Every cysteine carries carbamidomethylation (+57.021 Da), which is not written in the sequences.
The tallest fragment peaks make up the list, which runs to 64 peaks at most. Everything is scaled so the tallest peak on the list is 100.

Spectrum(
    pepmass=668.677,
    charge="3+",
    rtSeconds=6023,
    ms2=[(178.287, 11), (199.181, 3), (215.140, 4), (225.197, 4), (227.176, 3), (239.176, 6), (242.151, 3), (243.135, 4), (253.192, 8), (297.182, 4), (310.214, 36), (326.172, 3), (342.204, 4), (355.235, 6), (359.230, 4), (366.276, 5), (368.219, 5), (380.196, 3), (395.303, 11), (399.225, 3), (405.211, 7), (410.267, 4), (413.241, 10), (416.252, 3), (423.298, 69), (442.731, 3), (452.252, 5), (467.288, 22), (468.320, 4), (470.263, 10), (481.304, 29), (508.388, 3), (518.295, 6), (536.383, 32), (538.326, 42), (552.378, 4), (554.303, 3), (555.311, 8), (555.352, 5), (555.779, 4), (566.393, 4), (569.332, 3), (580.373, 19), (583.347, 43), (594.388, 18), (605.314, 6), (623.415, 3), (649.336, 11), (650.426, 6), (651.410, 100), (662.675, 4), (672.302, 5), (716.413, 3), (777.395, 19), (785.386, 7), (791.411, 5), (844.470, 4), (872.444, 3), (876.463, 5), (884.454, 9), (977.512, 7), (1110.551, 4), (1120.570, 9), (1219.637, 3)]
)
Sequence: IEGGEWLVE(me)TVQMLTER - 90%
PTMs: methylation on E9 | Share of listed intensity explained: 15% | Backbone bonds with an ion: 10 of 16 | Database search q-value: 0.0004 | Species: Escherichia coli | Observed mass: 2003.009 Da | Order not shown by the fragments: I1-E2, G3-W6, T15-R17
Peaks accounted for: 215.14 a2+, 243.14 b2+, 380.20 y6-H2O++, 405.21 y3+, 518.30 y4+, 649.34 y5+, 662.68 precursor-H2O+++, 672.30 b6+, 777.40 y6+, 785.39 b7+, 872.44 y15-H2O++, 876.46 y7+, 884.45 b8+, 977.51 y8+, 1110.55 b10-H2O+, 1120.57 y9+, 1219.64 y10+

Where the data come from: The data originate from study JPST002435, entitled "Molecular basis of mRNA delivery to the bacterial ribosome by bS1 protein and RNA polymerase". Species: Escherichia coli. The sample: fraction: peptide SEC fraction 8. Digestion enzyme: trypsin. The instrument was Orbitrap Fusion Lumos, and the fragmentation method was HCD.